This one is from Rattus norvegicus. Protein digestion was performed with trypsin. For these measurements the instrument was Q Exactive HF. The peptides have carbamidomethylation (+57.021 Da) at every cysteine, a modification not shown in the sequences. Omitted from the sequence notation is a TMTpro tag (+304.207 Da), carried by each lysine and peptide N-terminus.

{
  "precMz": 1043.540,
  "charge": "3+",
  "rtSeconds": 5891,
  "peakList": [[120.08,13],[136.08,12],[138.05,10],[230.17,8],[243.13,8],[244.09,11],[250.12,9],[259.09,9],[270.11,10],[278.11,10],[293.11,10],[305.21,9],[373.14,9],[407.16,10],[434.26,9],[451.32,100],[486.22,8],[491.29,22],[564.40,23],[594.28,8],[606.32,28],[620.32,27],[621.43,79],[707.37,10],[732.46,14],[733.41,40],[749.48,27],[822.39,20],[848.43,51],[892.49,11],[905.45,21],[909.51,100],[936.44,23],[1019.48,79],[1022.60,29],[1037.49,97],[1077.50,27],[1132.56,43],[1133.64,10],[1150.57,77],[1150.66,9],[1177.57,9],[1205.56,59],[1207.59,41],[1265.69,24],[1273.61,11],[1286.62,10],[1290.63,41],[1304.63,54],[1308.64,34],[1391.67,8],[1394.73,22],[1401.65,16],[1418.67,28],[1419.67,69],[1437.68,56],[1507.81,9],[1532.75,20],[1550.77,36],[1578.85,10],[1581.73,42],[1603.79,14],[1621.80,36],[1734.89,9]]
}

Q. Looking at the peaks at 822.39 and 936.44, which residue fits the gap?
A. Spacing 114.05 -> asparagine (N), residue mass 114.04.

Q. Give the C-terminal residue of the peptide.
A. K, lysine.

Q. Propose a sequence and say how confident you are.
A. WN(+0.98)TDNTLGTEIAIEDQICQGLK
Probability correct: 99%

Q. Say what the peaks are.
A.
- internal EI, 243.13
- internal DQ, 244.09
- whole tag, 305.21
- internal EDQ, 373.14
- y1, 451.32
- internal IEDQ, 486.22
- b1, 491.29
- y2, 564.40
- b2, 606.32
- y3, 621.43
- b3, 707.37
- y4-NH3, 732.46
- y4, 749.48
- b4, 822.39
- y5-NH3, 892.49
- y5, 909.51
- b5, 936.44
- b6-H2O, 1019.48
- y6, 1022.60
- b6, 1037.49
- b7-H2O, 1132.56
- b7, 1150.57
- y7, 1150.66
- b8, 1207.59
- y8, 1265.69
- b9-H2O, 1290.63
- b9, 1308.64
- y9, 1394.73
- b10-H2O, 1419.67
- b10, 1437.68
- y10, 1507.81
- b11-H2O, 1532.75
- b11, 1550.77
- y11, 1578.85
- b12-H2O, 1603.79
- b12, 1621.80
- b13, 1734.89

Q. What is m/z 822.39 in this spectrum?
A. It is b4 at m/z 822.39: the first 4 residues (WNTD), charge 1+.

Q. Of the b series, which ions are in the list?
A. b1, b2, b3, b4, b5, b6, b7, b8, b9, b10, b11, b12 and b13.

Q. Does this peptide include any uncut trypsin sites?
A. Zero.